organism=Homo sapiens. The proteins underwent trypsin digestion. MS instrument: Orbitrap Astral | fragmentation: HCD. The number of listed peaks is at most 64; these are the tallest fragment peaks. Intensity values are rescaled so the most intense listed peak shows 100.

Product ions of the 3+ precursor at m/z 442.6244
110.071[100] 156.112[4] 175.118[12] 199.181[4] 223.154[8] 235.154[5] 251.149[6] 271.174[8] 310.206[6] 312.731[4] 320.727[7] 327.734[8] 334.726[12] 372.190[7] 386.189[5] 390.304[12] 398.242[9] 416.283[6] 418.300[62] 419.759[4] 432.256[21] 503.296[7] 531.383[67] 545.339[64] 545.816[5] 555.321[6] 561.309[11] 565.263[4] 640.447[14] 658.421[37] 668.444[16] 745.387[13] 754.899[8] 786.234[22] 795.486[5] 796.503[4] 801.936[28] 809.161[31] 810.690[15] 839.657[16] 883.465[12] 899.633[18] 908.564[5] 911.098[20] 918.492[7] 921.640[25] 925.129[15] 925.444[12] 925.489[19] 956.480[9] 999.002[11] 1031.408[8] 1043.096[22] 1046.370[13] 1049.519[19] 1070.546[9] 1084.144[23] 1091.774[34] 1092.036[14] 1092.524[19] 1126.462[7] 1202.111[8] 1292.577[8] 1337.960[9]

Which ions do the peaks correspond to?
175.118: y1 +R, 432.256: y4 +GSI, 545.339: y5 +L, 658.421: y6 +I, 795.486: y7 +H, 398.242: y7++, 908.564: y8 +L, 418.300: b1 +(+304.21)-I, 531.383: b2 +L, 668.444: b3 +H, 334.726: b3++, 271.174: y2-NH3, 390.304: a1, 640.447: a3, 223.154: LH-CO internal, 251.149: LH internal, 110.071: imm(H)

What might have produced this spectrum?
* (+304.21)-ILHILGSIR - 99%

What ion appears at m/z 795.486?
m/z: 795.486 | Ion: y7 | Description: the last 7 residues (HILGSIR), charge 1+

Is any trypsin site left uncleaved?
No missed cleavages.